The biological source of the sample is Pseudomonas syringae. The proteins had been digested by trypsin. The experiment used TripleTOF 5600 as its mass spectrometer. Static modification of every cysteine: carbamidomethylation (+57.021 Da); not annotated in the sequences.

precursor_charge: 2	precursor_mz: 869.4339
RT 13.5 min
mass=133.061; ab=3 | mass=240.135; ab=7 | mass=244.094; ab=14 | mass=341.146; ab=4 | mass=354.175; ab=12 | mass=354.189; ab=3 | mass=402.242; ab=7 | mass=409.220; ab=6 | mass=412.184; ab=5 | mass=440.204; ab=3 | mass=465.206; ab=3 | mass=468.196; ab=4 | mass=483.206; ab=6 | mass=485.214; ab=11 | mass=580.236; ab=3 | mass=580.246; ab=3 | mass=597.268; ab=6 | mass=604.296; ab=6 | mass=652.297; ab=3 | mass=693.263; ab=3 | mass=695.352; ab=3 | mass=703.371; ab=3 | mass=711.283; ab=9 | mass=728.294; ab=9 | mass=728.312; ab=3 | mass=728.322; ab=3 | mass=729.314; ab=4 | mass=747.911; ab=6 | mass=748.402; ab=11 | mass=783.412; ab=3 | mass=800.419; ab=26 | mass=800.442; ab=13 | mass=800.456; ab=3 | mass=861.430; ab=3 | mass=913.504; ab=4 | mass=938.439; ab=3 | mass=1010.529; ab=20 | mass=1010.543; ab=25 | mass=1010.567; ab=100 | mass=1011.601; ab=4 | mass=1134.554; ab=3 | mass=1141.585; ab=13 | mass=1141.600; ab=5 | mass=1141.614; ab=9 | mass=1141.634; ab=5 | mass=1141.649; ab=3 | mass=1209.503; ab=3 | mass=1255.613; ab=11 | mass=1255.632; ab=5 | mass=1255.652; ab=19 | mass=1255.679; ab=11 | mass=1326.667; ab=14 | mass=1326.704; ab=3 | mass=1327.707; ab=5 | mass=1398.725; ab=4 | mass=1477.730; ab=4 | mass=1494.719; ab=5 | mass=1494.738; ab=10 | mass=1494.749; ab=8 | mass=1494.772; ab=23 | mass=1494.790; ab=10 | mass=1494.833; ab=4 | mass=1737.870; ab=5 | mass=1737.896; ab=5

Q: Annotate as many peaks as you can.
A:
240.135  internal PAA
244.094  b(2)
341.146  b(3)
354.175  internal PAAN
402.242  y(3)
412.184  b(4)
465.206  b(5)-H2O
485.214  internal PAANM
580.236  b(6)-NH3
597.268  b(6)
604.296  y(5)
703.371  y(6)
711.283  b(7)-NH3
728.312  b(7)
783.412  y(7)-NH3
800.419  y(7)
913.504  y(8)
938.439  b(9)
1010.567  y(9)
1134.554  b(11)
1141.600  y(10)
1255.652  y(11)
1326.667  y(12)
1477.730  y(14)-NH3
1494.772  y(14)

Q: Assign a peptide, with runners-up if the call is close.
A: DQPAANMPLPVSDNIR
Posterior probability: 99%

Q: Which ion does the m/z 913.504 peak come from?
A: m/z 913.504, ion y(8), the last 8 residues (LPVSDNIR), charge 1+.

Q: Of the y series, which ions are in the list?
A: y3, y5, y6, y7, y8, y9, y10, y11, y12 and y14.

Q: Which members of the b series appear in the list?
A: b2, b3, b4, b6, b7, b9 and b11.

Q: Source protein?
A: DUF4399 domain-containing protein (YA0595_17595, A0AAW4E0V6), residues 84 to 99.